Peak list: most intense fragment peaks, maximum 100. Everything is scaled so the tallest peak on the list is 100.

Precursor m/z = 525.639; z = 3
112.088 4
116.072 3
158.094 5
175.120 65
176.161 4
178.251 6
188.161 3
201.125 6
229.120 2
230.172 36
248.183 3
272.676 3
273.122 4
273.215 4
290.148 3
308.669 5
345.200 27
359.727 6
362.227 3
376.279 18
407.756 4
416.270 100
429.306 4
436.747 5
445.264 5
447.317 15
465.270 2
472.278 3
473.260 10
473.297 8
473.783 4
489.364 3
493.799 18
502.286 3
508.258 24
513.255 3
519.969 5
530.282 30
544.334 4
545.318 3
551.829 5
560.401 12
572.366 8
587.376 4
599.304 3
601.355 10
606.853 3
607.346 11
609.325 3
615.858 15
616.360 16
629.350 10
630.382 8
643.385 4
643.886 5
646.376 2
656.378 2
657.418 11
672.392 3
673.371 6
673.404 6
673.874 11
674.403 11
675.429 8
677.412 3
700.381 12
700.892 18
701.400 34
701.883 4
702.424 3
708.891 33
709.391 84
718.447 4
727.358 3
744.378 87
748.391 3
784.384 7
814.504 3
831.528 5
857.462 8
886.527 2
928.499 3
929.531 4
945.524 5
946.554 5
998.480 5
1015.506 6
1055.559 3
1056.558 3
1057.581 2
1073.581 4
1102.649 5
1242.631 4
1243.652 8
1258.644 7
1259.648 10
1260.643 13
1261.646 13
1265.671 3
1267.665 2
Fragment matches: 175.120: y1 +R; 290.148: y2 +D; 718.447: y4 +AK(+229.16); 359.727: y4^2; 831.528: y5 +L; 416.270: y5^2; 946.554: y6 +D; 473.783: y6^2; 1102.649: y8 +GV; 551.829: y8^2; 615.858: y9^2 +Q; 345.200: b1 +(+229.16)-D; 473.260: b2 +Q; 530.282: b3 +G; 629.350: b4 +V; 744.378: b5 +D; 857.462: b6 +L; 928.499: b7 +A; 643.385: b8^2 +K(+229.16); 700.892: b9^2 +D; 158.094: y1-NH3; 273.122: y2-NH3; 630.382: y3-NH3; 814.504: y5-NH3; 407.756: y5-NH3^2; 929.531: y6-NH3; 465.270: y6-NH3^2; 606.853: y9-H2O^2; 607.346: y9-NH3^2; 513.255: b3-NH3; 727.358: b5-NH3; 445.264: a2; 502.286: a3; 601.355: a4; 201.125: int. DL-CO; 229.120: int. DL; 429.306: int. AK(+229.16); 473.297: int. K(+229.16)D; 544.334: int. AK(+229.16)D; 657.418: int. DLAK(+229.16); 112.088: imm R-NH3; 230.172: intact tag; 616.360: y9^2 isotope; 643.886: b8^2 isotope
Sequences that fit:
1. (+229.16)-DQGVDLAK(+229.16)DR (99%)
Mods: a TMT 6/10/11-plex tag on the N-terminus and a TMT 6/10/11-plex tag on K8
Chemical formula: C61[13C]8H117N17[15N]2O22
Intensity explained: 55%
Protein: Chaperone protein DnaK (dnaK, B8FUN4)
Taxon: Desulfitobacterium hafniense
Precursor neutral mass: 1573.895 Da

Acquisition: The sample under study is from Desulfitobacterium hafniense DCB-2. Conditions of this sample: strain: DCB-2; material: cells; extract: OFF-Gel peptide fraction; fraction: 01. The sample was digested using trypsin. Spectra from Orbitrap Fusion Lumos, fragmentation method HCD.